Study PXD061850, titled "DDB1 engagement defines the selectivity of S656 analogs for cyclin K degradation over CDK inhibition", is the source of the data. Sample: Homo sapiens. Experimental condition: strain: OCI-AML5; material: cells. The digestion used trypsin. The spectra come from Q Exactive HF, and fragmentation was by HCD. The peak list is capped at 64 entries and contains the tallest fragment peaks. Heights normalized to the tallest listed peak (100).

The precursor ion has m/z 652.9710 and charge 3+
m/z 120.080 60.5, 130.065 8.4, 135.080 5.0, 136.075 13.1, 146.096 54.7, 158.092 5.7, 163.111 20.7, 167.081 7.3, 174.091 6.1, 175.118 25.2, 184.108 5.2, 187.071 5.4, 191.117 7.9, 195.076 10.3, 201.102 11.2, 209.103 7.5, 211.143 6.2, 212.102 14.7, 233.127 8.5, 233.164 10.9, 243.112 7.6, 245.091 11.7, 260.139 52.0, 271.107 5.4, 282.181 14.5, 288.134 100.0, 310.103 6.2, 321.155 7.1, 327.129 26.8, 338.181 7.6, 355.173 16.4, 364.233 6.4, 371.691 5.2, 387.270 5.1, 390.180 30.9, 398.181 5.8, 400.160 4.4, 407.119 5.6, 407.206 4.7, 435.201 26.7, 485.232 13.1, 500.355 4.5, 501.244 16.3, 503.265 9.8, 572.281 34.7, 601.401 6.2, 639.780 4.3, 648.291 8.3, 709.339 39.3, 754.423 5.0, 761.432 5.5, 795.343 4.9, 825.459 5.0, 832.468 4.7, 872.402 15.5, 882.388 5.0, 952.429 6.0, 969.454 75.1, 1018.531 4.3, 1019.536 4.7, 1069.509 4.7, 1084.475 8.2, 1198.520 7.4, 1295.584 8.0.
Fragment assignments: {"175.118": "y1", "338.181": "y2", "501.244": "y3", "572.281": "y4", "709.339": "y5", "355.173": "y5(2+)", "872.402": "y6", "969.454": "y7", "485.232": "y7(2+)", "1084.475": "y8", "1198.520": "y9", "1295.584": "y10", "648.291": "y10(2+)", "174.091": "b1", "288.134": "b2", "435.201": "b3", "158.092": "y1-NH3", "321.155": "y2-NH3", "952.429": "y7-NH3", "639.780": "y10-NH3(2+)", "271.107": "b2-NH3", "146.096": "a1", "260.139": "a2", "407.206": "a3", "184.108": "int NP-CO", "209.103": "int HA", "212.102": "int NP", "327.129": "int PND", "398.181": "int PYH", "795.343": "int PYHAYY", "120.080": "immonium F", "136.075": "immonium Y"}
Putative IDs:
- (+26)-FNFLNPNDPYHAYYR, probability 0.85
- something unlisted, probability 0.15
Modifications: an acetaldehyde adduct on the N-terminus
Calculated mass: 1955.8955 Da
Precursor error: -2.2 ppm
Bonds covered: 13 of 14
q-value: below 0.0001
Precursor neutral mass: 1955.891 Da
Stretches of unproven order: L4-N5